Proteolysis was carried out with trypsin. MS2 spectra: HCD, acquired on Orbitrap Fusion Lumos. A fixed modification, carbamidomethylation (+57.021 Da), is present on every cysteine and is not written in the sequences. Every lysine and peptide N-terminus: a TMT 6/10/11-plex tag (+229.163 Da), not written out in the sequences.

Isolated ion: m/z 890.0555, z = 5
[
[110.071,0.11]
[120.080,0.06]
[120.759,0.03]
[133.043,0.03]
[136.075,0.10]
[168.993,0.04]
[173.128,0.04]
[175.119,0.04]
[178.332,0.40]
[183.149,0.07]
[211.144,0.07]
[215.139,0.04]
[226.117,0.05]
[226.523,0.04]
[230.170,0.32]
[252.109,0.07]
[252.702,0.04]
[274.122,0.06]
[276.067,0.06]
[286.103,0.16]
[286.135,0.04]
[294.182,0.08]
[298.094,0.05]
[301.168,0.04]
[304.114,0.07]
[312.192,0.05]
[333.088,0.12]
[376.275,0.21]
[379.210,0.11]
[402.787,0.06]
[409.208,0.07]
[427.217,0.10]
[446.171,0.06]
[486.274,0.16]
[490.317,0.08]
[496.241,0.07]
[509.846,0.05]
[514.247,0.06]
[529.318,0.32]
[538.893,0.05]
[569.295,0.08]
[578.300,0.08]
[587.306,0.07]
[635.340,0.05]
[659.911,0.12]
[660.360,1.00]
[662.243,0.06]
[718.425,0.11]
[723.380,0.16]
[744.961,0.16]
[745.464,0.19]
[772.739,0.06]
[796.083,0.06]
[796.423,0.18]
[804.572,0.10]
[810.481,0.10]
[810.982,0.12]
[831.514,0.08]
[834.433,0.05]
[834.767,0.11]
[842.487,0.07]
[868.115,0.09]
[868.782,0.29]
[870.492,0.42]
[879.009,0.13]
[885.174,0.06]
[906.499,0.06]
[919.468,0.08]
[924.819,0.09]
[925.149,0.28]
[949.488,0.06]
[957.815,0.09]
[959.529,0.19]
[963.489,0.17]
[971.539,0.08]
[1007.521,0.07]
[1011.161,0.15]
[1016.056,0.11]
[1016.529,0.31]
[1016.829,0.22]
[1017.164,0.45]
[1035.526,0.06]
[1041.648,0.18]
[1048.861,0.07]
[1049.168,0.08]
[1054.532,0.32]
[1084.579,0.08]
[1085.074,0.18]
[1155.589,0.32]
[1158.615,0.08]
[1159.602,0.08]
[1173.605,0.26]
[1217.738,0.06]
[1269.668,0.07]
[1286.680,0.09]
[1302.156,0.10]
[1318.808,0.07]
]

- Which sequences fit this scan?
  IGEMPLTDSILCDGLTDAFHNCHMGITAENVAKK (confidence 0.99)

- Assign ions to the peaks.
  110.071 imm(H), 120.080 imm(F), 133.043 imm(C(cam)), 230.170 intact tag, 286.103 int(TDS-H2O), 294.182 int(PLT-H2O), 304.114 int(TDS), 312.192 int(PLT), 333.088 int(CDG), 376.275 y1, 402.787 y3(2+), 427.217 int(PLTD), 446.171 int(LCDG), 514.247 int(PLTDS), 529.318 b3, 659.911 y8(2+), 660.360 b4, 723.380 y15(3+), 744.961 y10(2+), 745.464 y10(2+) 13C, 796.083 y17(3+), 804.572 y3, 810.481 y11(2+), 810.982 y11(2+) 13C, 834.433 y18(3+), 834.767 y18(3+) 13C, 868.115 y19(3+), 870.492 b6, 879.009 y12(2+), 924.819 y21(3+), 925.149 y21(3+) 13C, 971.539 b7, 1007.521 y14-NH3(2+), 1016.056 y14(2+), 1084.579 y15(2+), 1085.074 y15(2+) 13C, 1155.589 b9-H2O, 1173.605 b9, 1217.738 y7, 1286.680 b10, 1318.808 y8

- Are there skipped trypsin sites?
  1 skipped, after K33.